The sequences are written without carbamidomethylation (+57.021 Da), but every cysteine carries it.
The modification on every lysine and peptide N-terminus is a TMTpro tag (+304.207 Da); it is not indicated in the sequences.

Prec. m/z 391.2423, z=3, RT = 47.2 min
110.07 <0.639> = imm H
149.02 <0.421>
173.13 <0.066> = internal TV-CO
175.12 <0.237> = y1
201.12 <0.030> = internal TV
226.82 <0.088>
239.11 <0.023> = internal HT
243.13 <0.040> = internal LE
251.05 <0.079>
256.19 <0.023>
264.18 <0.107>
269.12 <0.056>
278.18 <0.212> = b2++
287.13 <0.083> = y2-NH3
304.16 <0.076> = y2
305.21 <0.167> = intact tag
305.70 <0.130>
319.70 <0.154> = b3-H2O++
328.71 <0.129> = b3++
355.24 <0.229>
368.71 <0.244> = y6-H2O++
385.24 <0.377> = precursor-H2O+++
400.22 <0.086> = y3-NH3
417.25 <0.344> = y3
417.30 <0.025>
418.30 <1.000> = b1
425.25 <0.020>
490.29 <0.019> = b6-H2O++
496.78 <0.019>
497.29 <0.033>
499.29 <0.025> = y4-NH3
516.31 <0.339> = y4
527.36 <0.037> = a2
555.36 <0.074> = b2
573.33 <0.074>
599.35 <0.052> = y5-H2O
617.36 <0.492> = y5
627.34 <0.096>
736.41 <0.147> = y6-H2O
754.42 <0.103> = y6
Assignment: LHTVLER (prob. 99%)
Mods: only the fixed ones
Elemental formula: C46[13C]7H91N13[15N]2O14
Calculated monoisotopic mass: 1170.7045 Da
Precursor mass error: +0.4 ppm
Bond coverage: 6 of 6
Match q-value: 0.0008
Measured neutral mass: 1170.705 Da
Order not shown by the fragments: none

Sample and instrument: Proteins were digested with trypsin. Instrument for these spectra: Orbitrap Fusion Lumos.